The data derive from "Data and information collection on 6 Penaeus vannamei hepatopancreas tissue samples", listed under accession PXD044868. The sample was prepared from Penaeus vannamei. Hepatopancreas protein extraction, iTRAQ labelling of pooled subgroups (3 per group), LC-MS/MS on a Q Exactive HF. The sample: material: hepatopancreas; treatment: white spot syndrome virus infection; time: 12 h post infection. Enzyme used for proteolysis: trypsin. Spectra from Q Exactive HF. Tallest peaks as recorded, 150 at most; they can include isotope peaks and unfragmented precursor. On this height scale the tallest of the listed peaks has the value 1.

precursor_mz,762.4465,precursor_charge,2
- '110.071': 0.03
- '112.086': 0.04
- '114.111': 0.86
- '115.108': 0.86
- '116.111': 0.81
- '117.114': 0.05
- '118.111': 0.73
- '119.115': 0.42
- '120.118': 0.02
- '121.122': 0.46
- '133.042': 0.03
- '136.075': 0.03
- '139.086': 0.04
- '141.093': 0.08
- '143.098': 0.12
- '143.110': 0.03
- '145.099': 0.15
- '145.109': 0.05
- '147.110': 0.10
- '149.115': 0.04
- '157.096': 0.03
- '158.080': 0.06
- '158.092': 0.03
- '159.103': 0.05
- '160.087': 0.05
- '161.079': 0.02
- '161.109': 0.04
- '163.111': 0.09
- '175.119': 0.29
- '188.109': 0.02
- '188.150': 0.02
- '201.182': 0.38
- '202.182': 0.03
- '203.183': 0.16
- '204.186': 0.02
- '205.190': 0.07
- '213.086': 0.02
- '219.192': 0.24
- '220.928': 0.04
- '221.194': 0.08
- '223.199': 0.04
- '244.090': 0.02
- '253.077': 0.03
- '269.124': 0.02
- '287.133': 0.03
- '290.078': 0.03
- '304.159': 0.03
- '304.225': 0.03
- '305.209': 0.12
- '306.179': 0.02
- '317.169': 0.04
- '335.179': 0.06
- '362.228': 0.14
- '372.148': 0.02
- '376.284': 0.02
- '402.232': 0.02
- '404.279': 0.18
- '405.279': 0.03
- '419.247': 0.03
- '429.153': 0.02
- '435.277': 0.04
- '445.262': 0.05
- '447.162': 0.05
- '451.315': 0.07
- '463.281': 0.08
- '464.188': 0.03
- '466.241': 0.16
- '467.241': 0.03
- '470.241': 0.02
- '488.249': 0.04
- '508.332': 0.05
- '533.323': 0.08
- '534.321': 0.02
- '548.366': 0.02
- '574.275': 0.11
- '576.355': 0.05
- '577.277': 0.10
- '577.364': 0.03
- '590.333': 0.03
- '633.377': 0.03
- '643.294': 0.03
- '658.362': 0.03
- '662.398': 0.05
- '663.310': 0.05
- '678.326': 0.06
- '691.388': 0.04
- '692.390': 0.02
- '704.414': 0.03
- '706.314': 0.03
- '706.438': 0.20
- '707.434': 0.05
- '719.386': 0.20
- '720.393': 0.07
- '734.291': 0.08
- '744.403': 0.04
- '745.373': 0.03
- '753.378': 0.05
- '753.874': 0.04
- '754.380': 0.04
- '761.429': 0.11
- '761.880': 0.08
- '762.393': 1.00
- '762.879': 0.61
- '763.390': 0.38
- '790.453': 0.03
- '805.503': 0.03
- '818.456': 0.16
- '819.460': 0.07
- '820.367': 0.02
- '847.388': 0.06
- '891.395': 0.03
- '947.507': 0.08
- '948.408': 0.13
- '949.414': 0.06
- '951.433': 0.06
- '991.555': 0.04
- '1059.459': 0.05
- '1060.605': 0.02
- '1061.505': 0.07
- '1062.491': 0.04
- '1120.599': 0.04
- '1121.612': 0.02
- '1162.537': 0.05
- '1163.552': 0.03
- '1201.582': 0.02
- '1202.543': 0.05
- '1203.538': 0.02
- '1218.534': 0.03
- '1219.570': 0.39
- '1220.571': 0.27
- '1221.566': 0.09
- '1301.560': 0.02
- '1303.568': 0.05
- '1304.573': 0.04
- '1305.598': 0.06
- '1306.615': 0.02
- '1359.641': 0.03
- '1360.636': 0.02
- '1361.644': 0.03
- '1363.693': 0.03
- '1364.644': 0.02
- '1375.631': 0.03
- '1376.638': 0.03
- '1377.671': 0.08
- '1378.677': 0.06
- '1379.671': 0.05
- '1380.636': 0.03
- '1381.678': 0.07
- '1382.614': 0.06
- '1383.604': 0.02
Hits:
* (+304.21)-VEGEVPTGK(+304.21), probability 99%
PTMs: an iTRAQ 8-plex tag on the N-terminus and an iTRAQ 8-plex tag on K9
Chemical formula: C53[13C]14H114N16[15N]2O21
Precursor mass error: -2.1 ppm
Precursor neutral mass: 1522.878 Da
Stretches of unproven order: P6-T7
Matched peaks:
mz,ion
451.315,y(1)
508.332,y(2)
706.438,y(4)
805.503,y(5)
991.555,y(7)
1120.599,y(8)
404.279,b(1)
533.323,b(2)
590.333,b(3)
719.386,b(4)
818.456,b(5)
376.284,a(1)
691.388,a(4)
790.453,a(5)
305.209,whole tag
114.111,tag reporter
115.108,tag reporter
116.111,tag reporter
117.114,tag reporter
118.111,tag reporter
119.115,tag reporter
120.118,tag reporter
121.122,tag reporter
405.279,b(1) isotope
692.390,a(4) isotope
720.393,b(4) isotope
819.460,b(5) isotope
1121.612,y(8) isotope